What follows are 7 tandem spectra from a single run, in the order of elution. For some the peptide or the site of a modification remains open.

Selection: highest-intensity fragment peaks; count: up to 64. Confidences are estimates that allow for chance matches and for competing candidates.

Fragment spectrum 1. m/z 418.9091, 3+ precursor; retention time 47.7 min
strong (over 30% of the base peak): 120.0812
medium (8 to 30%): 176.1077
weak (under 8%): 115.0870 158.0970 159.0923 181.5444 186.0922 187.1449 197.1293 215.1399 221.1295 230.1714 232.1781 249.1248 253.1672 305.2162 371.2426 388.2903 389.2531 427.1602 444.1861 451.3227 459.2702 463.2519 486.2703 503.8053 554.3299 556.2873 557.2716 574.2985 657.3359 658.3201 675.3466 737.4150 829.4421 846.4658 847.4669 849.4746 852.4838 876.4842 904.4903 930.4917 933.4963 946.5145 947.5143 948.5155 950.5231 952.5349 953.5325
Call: FTLRDGNK(tmtpro)
Conf.: 0.50
Other candidates: none close
Observed mass: 1253.705 Da
Assignments:
imm F	120.0812
int TL-CO	187.1449
int TL-H2O	197.1293
int TL	215.1399
a(2)	221.1295
b(2)	249.1248
intact tag	305.2162
int TLR	371.2426
y(1)	451.3227
int TLRD	486.2703
y(6)++	503.8053
y(7)++	554.3299
y(4)	737.4150
y(5)-NH3	876.4842

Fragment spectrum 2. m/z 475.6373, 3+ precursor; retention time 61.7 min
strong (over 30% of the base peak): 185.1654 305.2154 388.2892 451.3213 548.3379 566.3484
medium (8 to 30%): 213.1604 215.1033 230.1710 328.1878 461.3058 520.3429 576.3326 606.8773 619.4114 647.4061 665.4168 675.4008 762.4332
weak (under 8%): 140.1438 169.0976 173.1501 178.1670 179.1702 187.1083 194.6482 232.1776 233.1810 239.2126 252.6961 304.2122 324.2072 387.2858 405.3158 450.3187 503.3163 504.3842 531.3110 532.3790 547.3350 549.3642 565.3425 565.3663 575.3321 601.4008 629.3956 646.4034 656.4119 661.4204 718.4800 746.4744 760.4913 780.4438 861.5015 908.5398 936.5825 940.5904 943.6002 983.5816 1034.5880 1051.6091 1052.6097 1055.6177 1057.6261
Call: LVDK(tmtpro)VDK(tmtpro)
Conf.: 0.99
Other candidates: none close
Formula: C52[13C]14H115N11[15N]4O18
Cleavages seen: 6 of 6
Observed mass: 1423.890 Da
Order taken from the database: none
Assignments:
a(2)	185.1654
int VD-CO	187.1083
b(2)	213.1604
int VD	215.1033
intact tag	305.2154
y(3)-H2O++	324.2072
b(3)	328.1878
y(1)	451.3213
int K(tmtpro)V-CO	504.3842
int K(tmtpro)V	532.3790
y(2)-H2O	548.3379
y(4)++	549.3642
y(2)	566.3484
y(5)++	606.8773
y(3)-H2O	647.4061
y(6)++	656.4119
y(3)	665.4168
int VDK(tmtpro)V	746.4744
b(4)	760.4913
int DK(tmtpro)VD	762.4332

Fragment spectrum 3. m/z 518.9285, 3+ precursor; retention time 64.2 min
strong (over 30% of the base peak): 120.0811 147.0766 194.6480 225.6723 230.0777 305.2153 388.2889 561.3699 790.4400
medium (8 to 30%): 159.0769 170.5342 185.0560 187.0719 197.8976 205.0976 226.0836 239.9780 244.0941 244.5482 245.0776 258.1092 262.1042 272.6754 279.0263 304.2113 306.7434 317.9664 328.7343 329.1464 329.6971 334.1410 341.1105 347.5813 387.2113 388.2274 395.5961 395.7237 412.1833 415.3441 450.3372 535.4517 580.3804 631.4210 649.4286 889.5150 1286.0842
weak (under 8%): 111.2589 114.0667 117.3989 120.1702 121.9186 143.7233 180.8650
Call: K(tmtpro)QNDVFGEADQ
Conf.: 0.80
Other candidates: none close
Observed mass: 1553.764 Da
Assignments:
imm F	120.0811
y(1)	147.0766
y(2)-H2O	244.0941
y(2)-NH3	245.0776
int GEA	258.1092
y(2)	262.1042
b(2)-NH3++	272.6754
intact tag	305.2153
int NDV	329.1464
b(3)-NH3++	329.6971
int FGE	334.1410
b(4)-NH3++	387.2113
b(4)++	395.7237
b(2)	561.3699
b(4)	790.4400
b(5)	889.5150

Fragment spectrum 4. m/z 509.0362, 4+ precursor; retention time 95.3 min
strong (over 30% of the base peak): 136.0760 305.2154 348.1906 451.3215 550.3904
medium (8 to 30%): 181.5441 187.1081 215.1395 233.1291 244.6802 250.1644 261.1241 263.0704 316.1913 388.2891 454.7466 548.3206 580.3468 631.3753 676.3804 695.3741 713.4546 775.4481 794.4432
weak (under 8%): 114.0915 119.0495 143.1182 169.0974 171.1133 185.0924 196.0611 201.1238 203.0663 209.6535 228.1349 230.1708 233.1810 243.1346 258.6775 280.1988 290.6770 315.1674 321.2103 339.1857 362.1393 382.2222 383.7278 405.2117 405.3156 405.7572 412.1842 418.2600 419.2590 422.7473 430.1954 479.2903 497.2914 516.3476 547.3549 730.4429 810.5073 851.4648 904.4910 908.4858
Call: K(tmtpro)M(ox)DVGGLSDPYVK(tmtpro)
Conf.: 0.85
Other candidates: (tmtpro)-KM(ox)DVGGLSDPYVK(tmtpro) (prob. 0.15)
The site of the modification is ambiguous.
Formula: C78[13C]14H151N17[15N]4O27S
Cleavages seen: 9 of 12
Observed mass: 2032.116 Da
Order taken from the database: K1-M2, L7-D9
Assignments for the leading candidate:
imm Y	136.0760
int GL-CO	143.1182
int GL	171.1133
int LS	201.1238
int SD	203.0663
int GGL	228.1349
int PY-CO	233.1291
int PY	261.1241
int M(ox)D	263.0704
b(2)++	290.6770
intact tag	305.2154
int GGLS	315.1674
b(3)-H2O++	339.1857
b(3)++	348.1906
int M(ox)DV	362.1393
a(1)	405.3156
y(4)++	405.7572
y(1)	451.3215
b(6)++	454.7466
b(2)-CH4SO	516.3476
y(2)	550.3904
b(2)	580.3468
b(3)-CH4SO	631.3753
b(3)	695.3741
y(3)	713.4546
b(4)-CH4SO	730.4429
b(4)	794.4432
y(4)	810.5073
b(5)	851.4648
b(6)	908.4858

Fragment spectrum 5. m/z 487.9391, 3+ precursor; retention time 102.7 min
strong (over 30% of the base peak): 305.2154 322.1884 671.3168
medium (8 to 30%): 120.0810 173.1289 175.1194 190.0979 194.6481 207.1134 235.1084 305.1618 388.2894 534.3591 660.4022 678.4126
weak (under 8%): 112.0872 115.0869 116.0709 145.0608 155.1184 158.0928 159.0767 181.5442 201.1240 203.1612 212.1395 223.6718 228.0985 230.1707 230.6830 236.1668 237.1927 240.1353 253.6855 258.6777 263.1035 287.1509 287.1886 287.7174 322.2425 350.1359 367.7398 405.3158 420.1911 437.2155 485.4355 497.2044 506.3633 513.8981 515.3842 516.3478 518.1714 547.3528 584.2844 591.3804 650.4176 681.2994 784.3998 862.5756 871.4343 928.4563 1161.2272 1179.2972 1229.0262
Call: K(tmtpro)TGSISFDFR
Conf.: 0.80
Other candidates: (tmtpro)-KTGSISFDFR (prob. 0.20)
The site of the modification is ambiguous.
Observed mass: 1460.795 Da
Assignments for the leading candidate:
imm R-NH3	112.0872
imm F	120.0810
int GS	145.0608
y(1)-NH3	158.0928
int TG	159.0767
int SI-CO	173.1289
y(1)	175.1194
int SI	201.1240
int SF-CO	207.1134
int SF	235.1084
b(2)-H2O++	258.6777
int FD	263.1035
b(3)-H2O++	287.1886
y(2)-NH3	305.1618
intact tag	305.2154
y(2)	322.1884
int SFD	350.1359
a(1)	405.3158
y(3)-NH3	420.1911
y(3)	437.2155
int SFDF	497.2044
a(2)	506.3633
b(2)-H2O	516.3478
b(2)	534.3591
y(4)	584.2844
b(3)	591.3804
a(4)	650.4176
b(4)-H2O	660.4022
y(5)	671.3168
b(4)	678.4126
y(6)	784.3998
y(7)	871.4343
y(8)	928.4563

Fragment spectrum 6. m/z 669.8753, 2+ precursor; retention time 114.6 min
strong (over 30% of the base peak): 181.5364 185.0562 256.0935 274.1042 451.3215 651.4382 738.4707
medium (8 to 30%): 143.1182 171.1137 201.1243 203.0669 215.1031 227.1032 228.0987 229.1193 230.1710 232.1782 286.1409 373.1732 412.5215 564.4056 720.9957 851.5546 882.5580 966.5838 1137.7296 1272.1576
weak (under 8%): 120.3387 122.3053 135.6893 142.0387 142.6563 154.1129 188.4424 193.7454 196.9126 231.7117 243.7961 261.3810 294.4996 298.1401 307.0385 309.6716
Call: DSAVDLSSLK(tmtpro)
Conf.: 0.99
Other candidates: none close
Formula: C51[13C]7H100N12[15N]2O21
Cleavages seen: 8 of 9
Observed mass: 1337.736 Da
Order taken from the database: D1-S2
Assignments:
int AV-CO	143.1182
int AV	171.1137
b(2)-H2O	185.0562
int LS	201.1243
b(2)	203.0669
int VD	215.1031
int DL	229.1193
b(3)-H2O	256.0935
b(3)	274.1042
int AVD	286.1409
b(4)	373.1732
y(1)	451.3215
y(2)	564.4056
y(3)	651.4382
y(4)	738.4707
y(5)	851.5546
y(6)	966.5838

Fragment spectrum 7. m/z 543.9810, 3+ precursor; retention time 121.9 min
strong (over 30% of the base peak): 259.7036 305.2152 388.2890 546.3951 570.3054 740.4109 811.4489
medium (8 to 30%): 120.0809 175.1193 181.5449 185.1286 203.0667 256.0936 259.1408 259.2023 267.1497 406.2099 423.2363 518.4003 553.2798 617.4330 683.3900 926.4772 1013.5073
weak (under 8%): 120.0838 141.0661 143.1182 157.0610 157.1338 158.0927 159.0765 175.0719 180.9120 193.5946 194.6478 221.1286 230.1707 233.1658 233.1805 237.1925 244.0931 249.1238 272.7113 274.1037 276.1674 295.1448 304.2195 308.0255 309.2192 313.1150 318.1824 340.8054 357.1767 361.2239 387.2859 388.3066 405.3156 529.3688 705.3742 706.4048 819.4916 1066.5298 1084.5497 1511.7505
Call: (tmtpro)-KLASDAGIFFTR
Conf.: 0.50
Other candidates: K(tmtpro)LASDAGIFFTR (prob. 0.50)
The site of the modification is ambiguous.
Observed mass: 1628.921 Da
Assignments for the leading candidate:
imm F	120.0809
int AS-H2O	141.0661
int LA-CO	157.1338
y(1)-NH3	158.0927
int AS	159.0765
int SD-CO	175.0719
y(1)	175.1193
int LA	185.1286
int SD	203.0667
int FT-CO	221.1286
int DAG	244.0931
int FT	249.1238
int ASD-H2O	256.0936
y(2)-NH3	259.1408
int FF-CO	267.1497
int ASD	274.1037
y(2)	276.1674
int FF	295.1448
intact tag	305.2152
b(3)++	309.2192
int GIF	318.1824
int DAGI	357.1767
a(1)	405.3156
y(3)-NH3	406.2099
y(3)	423.2363
a(2)	518.4003
b(2)-NH3	529.3688
b(2)	546.3951
y(4)-NH3	553.2798
y(4)	570.3054
b(3)	617.4330
y(5)	683.3900
y(6)	740.4109
y(7)	811.4489
b(5)	819.4916
y(8)	926.4772
y(9)	1013.5073
y(10)-H2O	1066.5298
y(10)	1084.5497

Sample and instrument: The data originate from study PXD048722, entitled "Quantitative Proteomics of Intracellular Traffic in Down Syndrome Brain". The analysed material came from Mus musculus. Cortex synaptic (Triton-insoluble) fraction; urea/thiourea extraction, barocycler trypsin digestion, TMTpro 16plex labelling, high-pH reversed-phase fractionation with concatenation; nanoLC C18 on Orbitrap Eclipse with FAIMS (CV -45/-60/-75), HCD MS2. Sample details: strain: Ts65Dn x B6C3F1 offspring; material: cerebral cortex synaptic fraction; extract: Triton-insoluble synaptic fraction. The enzyme used for digestion was trypsin.